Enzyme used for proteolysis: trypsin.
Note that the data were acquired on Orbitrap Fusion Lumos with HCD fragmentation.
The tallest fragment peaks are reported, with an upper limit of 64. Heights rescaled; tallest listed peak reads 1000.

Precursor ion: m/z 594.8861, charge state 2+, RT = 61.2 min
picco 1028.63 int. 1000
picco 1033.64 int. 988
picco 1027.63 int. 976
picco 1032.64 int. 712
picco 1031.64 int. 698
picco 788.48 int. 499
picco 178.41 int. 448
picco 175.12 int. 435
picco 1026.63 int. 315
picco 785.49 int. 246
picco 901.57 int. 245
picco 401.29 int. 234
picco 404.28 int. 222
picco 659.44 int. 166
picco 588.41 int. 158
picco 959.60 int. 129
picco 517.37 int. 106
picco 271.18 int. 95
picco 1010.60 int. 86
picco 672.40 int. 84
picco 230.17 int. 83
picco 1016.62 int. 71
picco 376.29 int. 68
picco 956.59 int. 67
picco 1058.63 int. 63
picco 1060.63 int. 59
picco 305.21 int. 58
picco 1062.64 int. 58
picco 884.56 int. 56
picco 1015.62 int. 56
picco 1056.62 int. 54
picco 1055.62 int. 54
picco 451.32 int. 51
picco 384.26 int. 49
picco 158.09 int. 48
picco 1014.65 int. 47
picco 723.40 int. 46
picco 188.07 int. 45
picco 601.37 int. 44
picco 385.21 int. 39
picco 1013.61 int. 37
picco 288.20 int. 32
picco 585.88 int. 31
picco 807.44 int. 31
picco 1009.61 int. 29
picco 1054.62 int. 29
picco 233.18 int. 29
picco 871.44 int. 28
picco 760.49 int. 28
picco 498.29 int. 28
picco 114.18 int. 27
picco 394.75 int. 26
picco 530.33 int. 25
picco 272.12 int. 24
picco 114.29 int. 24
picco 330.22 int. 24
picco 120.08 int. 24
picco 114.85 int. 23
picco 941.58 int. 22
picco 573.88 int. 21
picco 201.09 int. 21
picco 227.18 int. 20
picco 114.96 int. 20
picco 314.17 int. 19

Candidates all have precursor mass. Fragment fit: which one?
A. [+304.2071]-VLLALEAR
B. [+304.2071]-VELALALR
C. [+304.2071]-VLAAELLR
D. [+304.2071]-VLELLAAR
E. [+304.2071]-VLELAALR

Answer C: [+304.2071]-VLAAELLR.

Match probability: 99%
Peaks accounted for:
- 158.09: y1-NH3
- 175.12: y1
- 271.18: y2-NH3
- 272.12: int. AAE
- 288.20: y2
- 305.21: whole tag
- 314.17: int. AEL
- 376.29: a1
- 384.26: y3-NH3
- 385.21: int. LAAE
- 401.29: y3
- 404.28: b1
- 517.37: b2
- 530.33: y4
- 585.88: prec-H2O^2+
- 588.41: b3
- 601.37: y5
- 659.44: b4
- 672.40: y6
- 760.49: a5
- 785.49: y7
- 788.48: b5
- 901.57: b6
- 1014.65: b7